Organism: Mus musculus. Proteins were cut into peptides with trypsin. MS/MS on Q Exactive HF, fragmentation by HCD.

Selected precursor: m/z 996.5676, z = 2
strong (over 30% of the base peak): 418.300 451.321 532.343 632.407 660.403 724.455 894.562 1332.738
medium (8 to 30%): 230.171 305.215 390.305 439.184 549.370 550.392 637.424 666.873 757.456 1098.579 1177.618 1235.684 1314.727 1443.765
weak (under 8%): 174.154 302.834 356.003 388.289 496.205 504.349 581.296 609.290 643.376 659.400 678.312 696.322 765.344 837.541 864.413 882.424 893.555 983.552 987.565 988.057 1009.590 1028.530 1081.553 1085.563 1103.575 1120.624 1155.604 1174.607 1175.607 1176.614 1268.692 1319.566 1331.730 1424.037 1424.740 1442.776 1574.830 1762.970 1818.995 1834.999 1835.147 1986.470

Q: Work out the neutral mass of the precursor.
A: 1991.121 Da, where the mass equals 2 times (m/z − 1.00728).

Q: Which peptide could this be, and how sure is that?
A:
* [TMTpro]-LNQPPEDGISSVK[TMTpro] (confidence 99%)

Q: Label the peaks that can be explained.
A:
451.321: y1
550.392: y2
637.424: y3
724.455: y4
837.541: y5
894.562: y6
1009.590: y7
1235.684: y9
1332.738: y10
666.873: y10²⁺
1574.830: y12
418.300: b1
532.343: b2
660.403: b3
757.456: b4
983.552: b6
1098.579: b7
1155.604: b8
1268.692: b9
1120.624: y8-H2O
1314.727: y10-H2O
1442.776: y11-H2O
1443.765: y11-NH3
643.376: b3-NH3
1081.553: b7-NH3
1424.740: b11-H2O
390.305: a1
504.349: a2
632.407: a3
987.565: parent-H2O²⁺
988.057: parent-NH3²⁺
439.184: internal PPED
496.205: internal PPEDG
609.290: internal PPEDGI
305.215: cleaved tag

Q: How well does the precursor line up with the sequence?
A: By calculation the m/z is 996.5665, which means an error of +1.1 ppm.